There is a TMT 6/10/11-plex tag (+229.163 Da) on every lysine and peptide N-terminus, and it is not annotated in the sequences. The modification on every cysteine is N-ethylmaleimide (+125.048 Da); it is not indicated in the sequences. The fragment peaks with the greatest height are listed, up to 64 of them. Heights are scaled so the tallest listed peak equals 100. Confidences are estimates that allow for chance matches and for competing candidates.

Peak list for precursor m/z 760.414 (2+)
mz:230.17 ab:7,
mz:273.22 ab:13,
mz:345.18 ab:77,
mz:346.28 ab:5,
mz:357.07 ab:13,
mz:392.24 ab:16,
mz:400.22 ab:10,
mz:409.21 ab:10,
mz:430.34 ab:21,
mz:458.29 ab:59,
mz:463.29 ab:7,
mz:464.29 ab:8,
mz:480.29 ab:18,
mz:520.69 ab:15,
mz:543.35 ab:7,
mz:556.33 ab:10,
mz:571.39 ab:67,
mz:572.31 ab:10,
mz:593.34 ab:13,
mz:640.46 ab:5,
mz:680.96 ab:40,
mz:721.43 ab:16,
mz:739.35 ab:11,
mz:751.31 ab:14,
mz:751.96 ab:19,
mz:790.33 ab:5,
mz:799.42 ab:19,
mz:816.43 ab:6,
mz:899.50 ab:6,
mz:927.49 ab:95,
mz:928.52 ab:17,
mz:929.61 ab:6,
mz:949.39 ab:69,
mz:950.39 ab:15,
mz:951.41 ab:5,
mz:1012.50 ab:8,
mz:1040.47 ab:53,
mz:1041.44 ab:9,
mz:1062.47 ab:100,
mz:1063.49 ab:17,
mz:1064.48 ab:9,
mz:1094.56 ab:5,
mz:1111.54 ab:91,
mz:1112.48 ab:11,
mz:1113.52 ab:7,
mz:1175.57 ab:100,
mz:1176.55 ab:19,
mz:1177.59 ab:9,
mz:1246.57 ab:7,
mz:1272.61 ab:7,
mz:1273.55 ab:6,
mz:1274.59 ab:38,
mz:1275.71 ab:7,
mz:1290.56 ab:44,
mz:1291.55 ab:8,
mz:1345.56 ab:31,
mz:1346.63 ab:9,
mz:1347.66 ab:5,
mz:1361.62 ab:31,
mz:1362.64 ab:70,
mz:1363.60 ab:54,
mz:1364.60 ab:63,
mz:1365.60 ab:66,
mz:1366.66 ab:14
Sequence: DIICQIAYAR [very high, 99%]
Modified residues: only the fixed ones; Chemical formula: C65[13C]4H111N16[15N]O19S; Theoretical neutral mass: 1518.8067 Da; Share of listed intensity explained: 65%; Bond coverage: 9 of 9; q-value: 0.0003; Measured neutral mass: 1518.813 Da
Ion assignments:
| m/z | ion |
|---|---|
| 409.21 | y3 |
| 480.29 | y4 |
| 593.34 | y5 |
| 721.43 | y6 |
| 949.39 | y7 |
| 1062.47 | y8 |
| 1175.57 | y9 |
| 345.18 | b1 |
| 458.29 | b2 |
| 571.39 | b3 |
| 799.42 | b4 |
| 927.49 | b5 |
| 1040.47 | b6 |
| 1111.54 | b7 |
| 1274.59 | b8 |
| 1345.56 | b9 |
| 392.24 | y3-NH3 |
| 463.29 | y4-NH3 |
| 1094.56 | b7-NH3 |
| 430.34 | a2 |
| 543.35 | a3 |
| 899.50 | a5 |
| 1012.50 | a6 |
| 1246.57 | a8 |
| 751.31 | precursor-H2O++ |
| 572.31 | b3 M+1 |
| 928.52 | b5 M+1 |
| 950.39 | y7 M+1 |
| 1041.44 | b6 M+1 |
| 1063.49 | y8 M+1 |
| 1112.48 | b7 M+1 |
| 1176.55 | y9 M+1 |
| 1275.71 | b8 M+1 |
| 1346.63 | b9 M+1 |

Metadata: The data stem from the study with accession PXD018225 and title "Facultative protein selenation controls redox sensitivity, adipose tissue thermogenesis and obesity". The origin of the sample is Mus musculus. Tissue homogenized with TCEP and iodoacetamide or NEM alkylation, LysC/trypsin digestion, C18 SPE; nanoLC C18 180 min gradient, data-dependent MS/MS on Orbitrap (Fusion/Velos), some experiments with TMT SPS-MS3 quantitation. Digestion protease: trypsin. Mass spectrometer LTQ Orbitrap Velos, fragmentation CID. Fragments were measured at unit resolution, so match them within 0.5 m/z.